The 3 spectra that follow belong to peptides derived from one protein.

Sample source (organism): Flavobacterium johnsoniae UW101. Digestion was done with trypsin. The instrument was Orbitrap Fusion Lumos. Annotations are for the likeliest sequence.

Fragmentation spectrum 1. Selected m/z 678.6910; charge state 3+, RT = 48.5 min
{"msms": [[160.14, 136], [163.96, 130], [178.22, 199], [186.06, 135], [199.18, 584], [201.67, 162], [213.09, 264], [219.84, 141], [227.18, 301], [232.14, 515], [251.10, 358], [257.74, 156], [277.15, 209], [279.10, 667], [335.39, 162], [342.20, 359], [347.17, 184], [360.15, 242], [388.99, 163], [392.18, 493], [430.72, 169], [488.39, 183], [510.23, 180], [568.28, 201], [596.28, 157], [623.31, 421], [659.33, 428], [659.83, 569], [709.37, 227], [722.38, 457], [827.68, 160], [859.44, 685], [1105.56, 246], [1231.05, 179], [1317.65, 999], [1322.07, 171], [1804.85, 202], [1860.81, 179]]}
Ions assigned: 1317.65 is y11; 859.44 is y7; 279.10 is internal DY; 199.18 is a2; 659.83 is y11(2+) isotope; 232.14 is y2; 392.18 is internal LDY; 722.38 is y6; 659.33 is y11(2+); 623.31 is y5; 342.20 is b3; 251.10 is internal DY-CO; 227.18 is b2; 213.09 is internal PD; 1105.56 is y9; 360.15 is internal PDF; 277.15 is internal YI; 347.17 is y3; 510.23 is y4; 596.28 is internal PDFVH
Putative IDs:
1) LLDYIVPDFVHVLYN[Deamidated]GR | 0.99

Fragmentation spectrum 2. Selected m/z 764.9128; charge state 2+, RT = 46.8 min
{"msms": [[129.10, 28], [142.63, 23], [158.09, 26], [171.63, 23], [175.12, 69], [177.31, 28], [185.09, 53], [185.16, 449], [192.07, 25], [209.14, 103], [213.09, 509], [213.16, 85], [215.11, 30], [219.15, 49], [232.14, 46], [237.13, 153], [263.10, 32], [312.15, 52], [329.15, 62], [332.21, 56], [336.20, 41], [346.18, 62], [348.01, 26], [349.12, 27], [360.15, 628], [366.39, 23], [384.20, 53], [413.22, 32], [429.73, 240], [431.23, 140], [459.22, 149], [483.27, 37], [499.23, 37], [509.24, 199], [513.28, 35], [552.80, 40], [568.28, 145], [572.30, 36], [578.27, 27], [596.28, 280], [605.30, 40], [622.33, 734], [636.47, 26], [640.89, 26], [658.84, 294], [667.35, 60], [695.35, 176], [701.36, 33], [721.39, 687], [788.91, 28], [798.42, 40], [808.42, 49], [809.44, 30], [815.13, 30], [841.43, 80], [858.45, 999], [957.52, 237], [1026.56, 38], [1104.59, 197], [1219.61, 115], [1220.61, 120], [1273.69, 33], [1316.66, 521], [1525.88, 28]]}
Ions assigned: 858.45 is y7; 622.33 is y5; 721.39 is y6; 360.15 is internal PDF; 1316.66 is y11; 213.09 is internal PD; 185.16 is a2; 658.84 is y11(2+); 596.28 is internal PDFVH; 429.73 is y7(2+); 957.52 is y8; 509.24 is y4; 1104.59 is y9; 695.35 is internal PDFVHV; 237.13 is internal VH; 459.22 is internal VPDF; 1220.61 is y10 isotope; 1219.61 is y10; 209.14 is internal VH-CO; 213.16 is b2; 841.43 is y7-NH3; 175.12 is y1; 329.15 is y3-NH3; 346.18 is y3; 384.20 is internal FVH; 185.09 is internal PD-CO; 312.15 is internal VPD; 808.42 is b7; 232.14 is y2; 336.20 is internal VHV; 605.30 is y5-NH3; 552.80 is y9(2+); 483.27 is internal FVHV; 499.23 is internal DFVH; 572.30 is b5; 513.28 is internal HVLY; 263.10 is internal DF; 215.11 is y2-NH3; 158.09 is y1-NH3
Putative IDs:
1) IVPDFVHVLYNGR | 0.99

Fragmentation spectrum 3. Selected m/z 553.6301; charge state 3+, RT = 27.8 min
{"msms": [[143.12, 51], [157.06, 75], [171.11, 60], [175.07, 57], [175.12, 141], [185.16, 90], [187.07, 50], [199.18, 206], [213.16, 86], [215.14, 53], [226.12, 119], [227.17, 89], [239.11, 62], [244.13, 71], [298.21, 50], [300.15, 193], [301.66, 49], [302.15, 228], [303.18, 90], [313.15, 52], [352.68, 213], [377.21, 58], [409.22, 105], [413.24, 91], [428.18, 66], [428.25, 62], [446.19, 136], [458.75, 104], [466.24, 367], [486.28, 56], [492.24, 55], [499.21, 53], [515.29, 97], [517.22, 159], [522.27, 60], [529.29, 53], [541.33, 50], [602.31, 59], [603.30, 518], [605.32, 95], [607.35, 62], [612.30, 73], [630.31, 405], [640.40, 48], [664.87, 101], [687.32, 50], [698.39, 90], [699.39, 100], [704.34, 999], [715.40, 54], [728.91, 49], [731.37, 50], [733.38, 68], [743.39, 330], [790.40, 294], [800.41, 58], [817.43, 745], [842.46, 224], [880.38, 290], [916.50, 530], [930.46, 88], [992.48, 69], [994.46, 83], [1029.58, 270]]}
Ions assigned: 704.34 is y5; 817.43 is y6; 916.50 is y7; 603.30 is y4; 630.31 is b6; 466.24 is y3; 743.39 is b7; 1029.58 is y8; 302.15 is y4(2+); 842.46 is b8; 352.68 is y5(2+); 199.18 is internal II-CO; 300.15 is internal N[Deamidated]AI; 517.22 is b5; 175.12 is y1; 446.19 is b4; 409.22 is y6(2+); 458.75 is y7(2+); 664.87 is y11(2+); 515.29 is y8(2+); 413.24 is internal N[Deamidated]AII; 303.18 is y2; 185.16 is internal IV-CO; 227.17 is internal II; 213.16 is internal IV; 612.30 is b6-H2O; 244.13 is internal DK; 428.18 is b4-H2O; 239.11 is internal TH; 428.25 is internal KN[Deamidated]AI; 607.35 is y10(2+); 602.31 is a6; 800.41 is y6-NH3; 175.07 is a2; 486.28 is y12(3+); 715.40 is a7; 215.14 is internal IT; 499.21 is b5-H2O; 313.15 is b3-H2O; 687.32 is y5-NH3; 298.21 is internal AII; 187.07 is internal N[Deamidated]A; 728.91 is y12(2+)
Putative IDs:
1) SDKN[Deamidated]AIIVITHYQR | 0.99

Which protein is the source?
FeS assembly ATPase SufC (Fjoh_1182, A5FKQ6).

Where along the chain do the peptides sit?
SDKNAIIVITHYQR (193-206), LLDYIVPDFVHVLYNGR (207-223), IVPDFVHVLYNGR (211-223).

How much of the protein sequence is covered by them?
Coverage: 31 of 248 residues, 12%.